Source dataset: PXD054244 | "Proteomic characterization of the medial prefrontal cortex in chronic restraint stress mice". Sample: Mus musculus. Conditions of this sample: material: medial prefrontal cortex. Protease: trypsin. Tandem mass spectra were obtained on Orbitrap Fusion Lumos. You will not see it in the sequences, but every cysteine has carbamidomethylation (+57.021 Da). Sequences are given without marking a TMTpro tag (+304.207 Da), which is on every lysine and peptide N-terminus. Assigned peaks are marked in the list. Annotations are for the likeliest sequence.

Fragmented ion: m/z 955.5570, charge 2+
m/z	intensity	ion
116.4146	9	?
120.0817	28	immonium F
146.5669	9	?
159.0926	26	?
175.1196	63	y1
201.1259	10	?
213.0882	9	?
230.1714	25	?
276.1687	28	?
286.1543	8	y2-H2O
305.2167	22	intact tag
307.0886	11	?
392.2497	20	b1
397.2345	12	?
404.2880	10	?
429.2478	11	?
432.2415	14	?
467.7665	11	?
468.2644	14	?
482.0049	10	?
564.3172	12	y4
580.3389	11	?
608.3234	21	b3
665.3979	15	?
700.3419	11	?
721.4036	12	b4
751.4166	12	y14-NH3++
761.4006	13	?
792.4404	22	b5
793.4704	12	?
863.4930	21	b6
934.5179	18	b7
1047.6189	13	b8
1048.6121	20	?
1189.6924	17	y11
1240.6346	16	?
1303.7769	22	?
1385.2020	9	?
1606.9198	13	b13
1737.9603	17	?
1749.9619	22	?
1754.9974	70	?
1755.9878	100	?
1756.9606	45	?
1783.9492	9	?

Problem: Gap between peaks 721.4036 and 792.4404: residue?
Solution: Gap: 71.0368 | Match: alanine (A) | Residue mass: 71.0371

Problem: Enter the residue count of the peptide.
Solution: Number of residues: 15.

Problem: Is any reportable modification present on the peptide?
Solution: No modification to report.

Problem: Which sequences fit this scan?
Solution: SSELAAALLSVFLER - 99%

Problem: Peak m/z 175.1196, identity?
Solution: Identity of m/z 175.1196: y1 - the last residue (R), charge 1+.